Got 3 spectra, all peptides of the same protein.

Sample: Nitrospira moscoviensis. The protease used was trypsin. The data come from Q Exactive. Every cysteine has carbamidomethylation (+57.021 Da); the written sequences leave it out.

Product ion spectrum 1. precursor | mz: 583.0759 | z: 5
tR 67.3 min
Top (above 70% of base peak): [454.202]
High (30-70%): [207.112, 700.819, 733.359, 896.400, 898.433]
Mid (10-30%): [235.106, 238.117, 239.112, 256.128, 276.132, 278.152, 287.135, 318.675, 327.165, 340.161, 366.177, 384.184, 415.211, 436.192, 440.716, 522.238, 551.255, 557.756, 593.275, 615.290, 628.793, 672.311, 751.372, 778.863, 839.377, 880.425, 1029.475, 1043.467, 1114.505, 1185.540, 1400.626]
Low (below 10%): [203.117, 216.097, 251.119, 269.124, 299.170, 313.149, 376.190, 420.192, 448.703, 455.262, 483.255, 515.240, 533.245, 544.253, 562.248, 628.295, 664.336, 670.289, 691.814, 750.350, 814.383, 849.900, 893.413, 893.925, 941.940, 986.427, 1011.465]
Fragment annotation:
- 278.152: y2
- 415.211: y3
- 544.253: y4
- 615.290: y5
- 839.377: y7
- 420.192: y7^2
- 896.400: y8
- 448.703: y8^2
- 1043.467: y9
- 522.238: y9^2
- 1114.505: y10
- 557.756: y10^2
- 1185.540: y11
- 593.275: y11^2
- 628.793: y12^2
- 672.311: y13^2
- 1400.626: y14
- 700.819: y14^2
- 750.350: y15^2
- 778.863: y16^2
- 814.383: y17^2
- 849.900: y18^2
- 893.413: y19^2
- 941.940: y20^2
- 628.295: y20^3
- 239.112: b2
- 340.161: b3
- 454.202: b4
- 551.255: b5
- 276.132: b5^2
- 664.336: b6
- 751.372: b7
- 376.190: b7^2
- 898.433: b8
- 1029.475: b9
- 515.240: b9^2
- 691.814: y14-H2O^2
- 436.192: b4-H2O
- 533.245: b5-H2O
- 733.359: b7-H2O
- 880.425: b8-H2O
- 440.716: b8-H2O^2
- 1011.465: b9-H2O
- 207.112: int. SF-CO
- 216.097: int. TN
- 235.106: int. SF
- 238.117: int. PSA-H2O
- 256.128: int. PSA
- 287.135: int. SAAG
- 299.170: int. AAGV
- 313.149: int. TNP
- 327.165: int. PSAA
- 384.184: int. PSAAG
- 483.255: int. PSAAGV
Peptide: THTNPLSFMPSAAGVGSAAAFGHSAEHMK - secure

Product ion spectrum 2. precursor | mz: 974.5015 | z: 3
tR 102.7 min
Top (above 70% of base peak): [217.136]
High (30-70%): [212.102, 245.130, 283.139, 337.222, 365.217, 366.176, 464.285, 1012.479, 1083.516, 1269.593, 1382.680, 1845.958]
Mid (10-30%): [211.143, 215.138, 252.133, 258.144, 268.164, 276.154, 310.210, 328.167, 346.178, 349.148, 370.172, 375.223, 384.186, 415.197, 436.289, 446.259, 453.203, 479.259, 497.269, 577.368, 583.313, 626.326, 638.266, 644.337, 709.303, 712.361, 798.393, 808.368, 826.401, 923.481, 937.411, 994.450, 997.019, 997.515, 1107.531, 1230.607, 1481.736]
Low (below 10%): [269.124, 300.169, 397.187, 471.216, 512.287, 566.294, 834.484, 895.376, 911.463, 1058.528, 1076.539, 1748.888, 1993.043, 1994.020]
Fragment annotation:
- 276.154: y2
- 375.223: y3
- 446.259: y4
- 583.313: y5
- 712.361: y6
- 826.401: y7
- 1012.479: y8
- 1083.516: y9
- 1269.593: y10
- 1382.680: y11
- 1481.736: y12
- 1748.888: y15
- 1845.958: y16
- 923.481: y16^2
- 997.019: y17^2
- 245.130: b2
- 346.178: b3
- 1076.539: b10
- 1230.607: b12
- 258.144: y2-H2O
- 566.294: y5-NH3
- 328.167: b3-H2O
- 415.197: b4-H2O
- 911.463: b9-H2O
- 1058.528: b10-H2O
- 217.136: a2
- 211.143: int. PL
- 212.102: int. PN
- 215.138: int. LT
- 252.133: int. PGP
- 268.164: int. GPL
- 283.139: int. PNA
- 300.169: int. LW
- 310.210: int. PLV
- 365.217: int. PGPL
- 370.172: int. SPNA
- 384.186: int. PNAT
- 464.285: int. PGPLV
- 497.269: int. PNATI
- 577.368: int. PGPLVL
- 644.337: int. PNATIF
- 997.515: y17^2 M+1
Peptide: MLTSPNATIFPGPLVLWAWNEHAVEK - secure

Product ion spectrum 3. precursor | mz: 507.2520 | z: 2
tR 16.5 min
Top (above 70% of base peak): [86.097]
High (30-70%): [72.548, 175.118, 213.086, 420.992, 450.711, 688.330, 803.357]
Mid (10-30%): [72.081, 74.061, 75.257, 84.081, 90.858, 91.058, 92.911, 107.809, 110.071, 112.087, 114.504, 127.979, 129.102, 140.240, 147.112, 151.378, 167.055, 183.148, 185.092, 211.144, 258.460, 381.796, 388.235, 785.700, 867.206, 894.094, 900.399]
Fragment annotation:
- 175.118: y1
- 388.235: y3
- 688.330: y6
- 803.357: y7
- 900.399: y8
- 450.711: y8^2
- 211.144: b2
- 183.148: a2
- 185.092: int. PD-CO
- 213.086: int. PD
- 72.081: V immonium
- 86.097: L/I immonium
- 112.087: R-NH3 immonium
Peptide: LPDNGENVR - secure

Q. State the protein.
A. 2-oxoglutarate:ferredoxin oxidoreductase delta subunit (forD, A0A0K2G932).

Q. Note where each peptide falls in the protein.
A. MLTSPNATIFPGPLVLWAWNEHAVEK (60-85), LPDNGENVR (204-212), THTNPLSFMPSAAGVGSAAAFGHSAEHMK (225-253).

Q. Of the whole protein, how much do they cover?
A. Coverage: 64 of 256 residues, 25%.